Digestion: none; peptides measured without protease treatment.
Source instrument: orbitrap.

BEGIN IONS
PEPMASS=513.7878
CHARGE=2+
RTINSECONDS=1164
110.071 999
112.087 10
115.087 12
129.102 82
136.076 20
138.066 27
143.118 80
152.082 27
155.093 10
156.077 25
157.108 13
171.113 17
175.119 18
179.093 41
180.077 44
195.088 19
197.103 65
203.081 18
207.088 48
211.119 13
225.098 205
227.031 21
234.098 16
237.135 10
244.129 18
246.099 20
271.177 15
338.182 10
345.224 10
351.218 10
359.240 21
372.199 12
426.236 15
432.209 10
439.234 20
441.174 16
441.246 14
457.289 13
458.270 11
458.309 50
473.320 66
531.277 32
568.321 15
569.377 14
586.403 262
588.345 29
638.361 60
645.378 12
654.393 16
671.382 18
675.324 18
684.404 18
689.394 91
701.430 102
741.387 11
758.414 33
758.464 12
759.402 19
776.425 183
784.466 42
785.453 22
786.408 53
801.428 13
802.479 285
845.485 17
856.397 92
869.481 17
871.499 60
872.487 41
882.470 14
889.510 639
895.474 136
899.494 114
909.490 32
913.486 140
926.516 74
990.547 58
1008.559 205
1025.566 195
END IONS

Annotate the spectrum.
imm H (110.071), imm R-NH3 (112.087), VA-CO internal (143.118), VA internal (171.113), a2 (197.103), b2-H2O (207.088), b2 (225.098), DK internal (244.129), y2-NH3 (271.177), y6²⁺ (351.218), y3 (359.240), STDK internal (432.209), b8-H2O²⁺ (439.234), b4 (441.174), y4 (458.309), y5-NH3 (569.377), y5 (586.403), y6-NH3 (684.404), y6 (701.430), y7-H2O (784.466), y7-NH3 (785.453), y7 (802.479), y8-H2O (871.499), y8-NH3 (872.487), y8 (889.510), b8 (895.474)

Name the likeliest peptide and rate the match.
HSTDKVARL 99%